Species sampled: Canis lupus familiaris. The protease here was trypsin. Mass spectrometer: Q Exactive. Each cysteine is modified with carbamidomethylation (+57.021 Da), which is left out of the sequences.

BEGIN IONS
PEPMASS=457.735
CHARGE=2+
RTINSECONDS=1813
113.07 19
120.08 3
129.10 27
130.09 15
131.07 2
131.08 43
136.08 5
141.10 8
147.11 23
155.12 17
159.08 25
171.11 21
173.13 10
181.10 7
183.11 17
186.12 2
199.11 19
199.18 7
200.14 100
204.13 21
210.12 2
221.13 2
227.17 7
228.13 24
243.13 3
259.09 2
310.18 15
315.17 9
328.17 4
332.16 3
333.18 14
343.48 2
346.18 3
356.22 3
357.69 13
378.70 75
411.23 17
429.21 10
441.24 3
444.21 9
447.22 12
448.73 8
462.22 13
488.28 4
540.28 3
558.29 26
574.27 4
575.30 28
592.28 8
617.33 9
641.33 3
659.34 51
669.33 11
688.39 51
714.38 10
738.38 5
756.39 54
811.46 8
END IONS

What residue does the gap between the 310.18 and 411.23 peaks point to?
The gap comes to 101.05. The residue that fits is threonine (T), residue mass 101.05.

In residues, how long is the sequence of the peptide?
8 residues long.

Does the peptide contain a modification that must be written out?
Negative.

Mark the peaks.
147.11 -> y1 +K, 310.18 -> y2 +Y, 411.23 -> y3 +T, 558.29 -> y4 +F, 659.34 -> y5 +T, 756.39 -> y6 +P, 378.70 -> y6++, 159.08 -> b2 +GT, 129.10 -> y1-H2O, 130.09 -> y1-NH3, 540.28 -> y4-H2O, 641.33 -> y5-H2O, 738.38 -> y6-H2O, 131.08 -> a2, 228.13 -> a3, 448.73 -> precursor-H2O++, 171.11 -> int. TP-CO, 181.10 -> int. TP-H2O, 199.11 -> int. TP, 328.17 -> int. PTF-H2O, 346.18 -> int. PTF, 447.22 -> int. TPTF, 120.08 -> immonium F, 136.08 -> immonium Y

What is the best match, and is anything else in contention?
GTPTFTYK
ID confidence: 0.99
Likely interfering peptide: NIILEEGK (2+, m/z 458.26): 204.13 -> y2, 333.18 -> y3, 462.22 -> y4, 575.30 -> y5, 688.39 -> y6